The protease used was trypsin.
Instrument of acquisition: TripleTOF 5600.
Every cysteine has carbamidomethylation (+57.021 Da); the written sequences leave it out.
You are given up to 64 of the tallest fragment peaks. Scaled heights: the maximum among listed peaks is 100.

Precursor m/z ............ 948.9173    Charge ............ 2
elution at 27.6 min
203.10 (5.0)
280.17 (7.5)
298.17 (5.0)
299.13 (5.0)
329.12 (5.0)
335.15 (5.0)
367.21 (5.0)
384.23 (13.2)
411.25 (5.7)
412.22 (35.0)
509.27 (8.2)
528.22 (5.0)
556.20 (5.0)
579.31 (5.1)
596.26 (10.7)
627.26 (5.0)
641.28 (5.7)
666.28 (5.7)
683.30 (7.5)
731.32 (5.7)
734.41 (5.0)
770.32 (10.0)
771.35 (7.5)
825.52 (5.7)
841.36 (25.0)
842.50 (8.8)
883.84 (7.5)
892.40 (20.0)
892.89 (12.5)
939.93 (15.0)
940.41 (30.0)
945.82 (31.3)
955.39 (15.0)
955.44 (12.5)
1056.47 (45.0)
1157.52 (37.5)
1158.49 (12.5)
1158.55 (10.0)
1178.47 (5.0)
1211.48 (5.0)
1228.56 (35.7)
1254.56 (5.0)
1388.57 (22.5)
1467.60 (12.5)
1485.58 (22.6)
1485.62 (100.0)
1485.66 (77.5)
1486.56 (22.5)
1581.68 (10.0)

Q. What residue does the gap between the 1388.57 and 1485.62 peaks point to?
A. Difference 97.05, in line with proline (P) (residue mass 97.05).

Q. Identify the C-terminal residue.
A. R, arginine.

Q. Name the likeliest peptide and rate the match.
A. LPSNPCATTNASSNFCR - 99%

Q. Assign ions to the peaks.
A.
- 203.10: internal TT
- 280.17: b3-H2O
- 298.17: b3
- 335.15: y2
- 412.22: b4
- 509.27: b5
- 596.26: y4
- 627.26: internal PSNPCA
- 666.28: y5-NH3
- 683.30: y5
- 770.32: y6
- 841.36: y7
- 939.93: p-H2O(2+)
- 940.41: p-NH3(2+)
- 955.39: y8
- 1056.47: b10
- 1157.52: y10
- 1228.56: y11
- 1388.57: y12
- 1467.60: y13-H2O
- 1485.62: y13
- 1581.68: y14-H2O

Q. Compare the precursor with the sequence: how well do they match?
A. Computed m/z 948.9200, giving -2.8 ppm error.

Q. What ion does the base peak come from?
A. The peak at m/z 1485.62 is y13: the last 13 residues (PCATTNASSNFCR), charge 1+.

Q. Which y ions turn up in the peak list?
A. y2, y4, y5, y6, y7, y8, y10, y11, y12 and y13.

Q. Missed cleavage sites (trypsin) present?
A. No site was missed.